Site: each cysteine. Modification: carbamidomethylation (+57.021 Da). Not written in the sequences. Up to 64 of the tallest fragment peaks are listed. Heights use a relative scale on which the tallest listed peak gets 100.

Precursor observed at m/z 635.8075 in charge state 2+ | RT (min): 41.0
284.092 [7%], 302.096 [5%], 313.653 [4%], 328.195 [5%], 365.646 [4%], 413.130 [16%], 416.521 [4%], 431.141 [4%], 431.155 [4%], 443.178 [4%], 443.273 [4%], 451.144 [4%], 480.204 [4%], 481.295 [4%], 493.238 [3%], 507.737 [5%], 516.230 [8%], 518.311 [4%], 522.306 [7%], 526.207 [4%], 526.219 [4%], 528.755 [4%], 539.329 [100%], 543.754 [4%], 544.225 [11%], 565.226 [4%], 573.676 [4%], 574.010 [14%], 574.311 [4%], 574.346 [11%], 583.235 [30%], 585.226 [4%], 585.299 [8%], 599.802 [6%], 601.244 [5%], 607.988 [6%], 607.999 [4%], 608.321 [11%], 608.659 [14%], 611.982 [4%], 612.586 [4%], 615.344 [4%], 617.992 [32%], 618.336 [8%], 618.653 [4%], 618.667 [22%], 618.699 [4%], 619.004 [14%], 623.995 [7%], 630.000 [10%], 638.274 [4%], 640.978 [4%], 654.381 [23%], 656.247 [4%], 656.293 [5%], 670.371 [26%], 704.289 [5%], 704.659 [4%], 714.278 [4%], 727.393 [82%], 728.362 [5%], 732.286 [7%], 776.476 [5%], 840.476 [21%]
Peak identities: 539.329 = y5, 670.371 = y6, 727.393 = y7, 840.476 = y8, 302.096 = b3, 431.141 = b4, 544.225 = b5, 601.244 = b6, 732.286 = b7, 522.306 = y5-NH3, 413.130 = b4-H2O, 526.219 = b5-H2O, 583.235 = b6-H2O, 714.278 = b7-H2O, 516.230 = a5, 704.289 = a7
Top candidate: EGDELGMPGPLR
Estimated confidence: very likely
Lower-ranked matches: none found
Mods: none
Chemical formula: C53H87N15O19S
Theoretical neutral mass: 1269.6023 Da
Intensity explained: 51%
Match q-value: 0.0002
From protein: L-rhamnose 1-dehydrogenase (NADP(+)) (NEF87_001312, A0ABY6HQ62)
Position in protein: 222-233
Observed mass: 1269.600 Da
Residues whose order the peaks leave open: E1-D3, P8-R12

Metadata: Material from Candidatus Lokiarchaeum ossiferum was analysed. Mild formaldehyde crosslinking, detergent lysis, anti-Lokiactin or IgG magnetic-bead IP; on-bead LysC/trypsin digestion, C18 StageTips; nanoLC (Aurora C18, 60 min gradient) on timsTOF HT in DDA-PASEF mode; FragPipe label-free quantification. Sample conditions: material: formaldehyde-crosslinked cell lysate; treatment: anti-Lokiactin antibody pull-down; extract: immunoprecipitation, on-bead digest. Digestion enzyme: trypsin. These spectra were measured on timsTOF HT.